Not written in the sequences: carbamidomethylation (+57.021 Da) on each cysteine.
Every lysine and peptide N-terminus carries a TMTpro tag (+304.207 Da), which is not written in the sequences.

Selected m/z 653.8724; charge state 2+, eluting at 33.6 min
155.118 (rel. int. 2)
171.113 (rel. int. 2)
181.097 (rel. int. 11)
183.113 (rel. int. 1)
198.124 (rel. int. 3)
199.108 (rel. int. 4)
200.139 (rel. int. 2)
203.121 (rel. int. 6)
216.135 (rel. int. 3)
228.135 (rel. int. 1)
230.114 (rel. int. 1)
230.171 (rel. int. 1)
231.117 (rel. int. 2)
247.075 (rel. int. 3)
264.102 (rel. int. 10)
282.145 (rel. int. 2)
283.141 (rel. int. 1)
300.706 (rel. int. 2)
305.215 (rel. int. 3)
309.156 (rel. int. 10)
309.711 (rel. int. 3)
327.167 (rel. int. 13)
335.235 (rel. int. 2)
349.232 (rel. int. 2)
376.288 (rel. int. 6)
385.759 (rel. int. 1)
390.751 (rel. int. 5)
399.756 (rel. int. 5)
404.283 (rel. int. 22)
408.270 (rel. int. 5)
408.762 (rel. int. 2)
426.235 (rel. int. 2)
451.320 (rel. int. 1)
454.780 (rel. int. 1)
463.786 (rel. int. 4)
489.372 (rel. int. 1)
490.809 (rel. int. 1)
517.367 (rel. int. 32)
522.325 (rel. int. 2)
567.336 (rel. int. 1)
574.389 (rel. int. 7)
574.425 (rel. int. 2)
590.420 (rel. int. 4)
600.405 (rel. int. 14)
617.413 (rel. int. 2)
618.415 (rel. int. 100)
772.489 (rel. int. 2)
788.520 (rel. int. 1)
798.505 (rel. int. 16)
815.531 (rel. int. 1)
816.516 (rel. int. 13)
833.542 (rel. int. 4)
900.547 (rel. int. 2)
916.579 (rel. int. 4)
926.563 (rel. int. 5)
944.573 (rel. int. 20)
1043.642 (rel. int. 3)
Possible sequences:
1. VLTPTQVMN (prob. 99%)
Modifications: only the fixed ones
Elemental formula: C51[13C]7H100N12[15N]2O17S
Monoisotopic mass: 1305.7287 Da
Error: +1.2 ppm
Matched intensity: 82%
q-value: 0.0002
Protein match: Phosphatidylethanolamine-binding protein 1 (Pebp1, P70296)
Stretches of unproven order: P4-T5, M8-N9
Identified fragments: [(171.113, "int(TP-CO)"), (181.097, "int(TP-H2O)"), (199.108, "int(TP)"), (200.139, "int(QV-CO)"), (203.121, "int(VM-CO)"), (228.135, "int(QV)"), (230.114, "int(TQ)"), (231.117, "int(VM)"), (247.075, "y2-NH3"), (264.102, "y2"), (305.215, "whole tag"), (309.156, "int(PTQ-H2O)"), (327.167, "int(PTQ)"), (376.288, "a1"), (404.283, "b1"), (426.235, "int(PTQV)"), (489.372, "a2"), (517.367, "b2"), (590.420, "a3"), (600.405, "b3-H2O"), (618.415, "b3"), (788.520, "a5"), (798.505, "b5-H2O"), (816.516, "b5"), (916.579, "a6"), (926.563, "b6-H2O"), (944.573, "b6"), (1043.642, "b7")]

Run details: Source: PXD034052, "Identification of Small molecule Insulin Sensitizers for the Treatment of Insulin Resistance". The biological source of the sample is Mus musculus. Sample conditions: multiplex: pooled TMTpro-16plex channels of mixed experimental conditions. Enzymatic digestion was performed using trypsin. Tandem mass spectra were obtained on Orbitrap Eclipse by means of HCD fragmentation.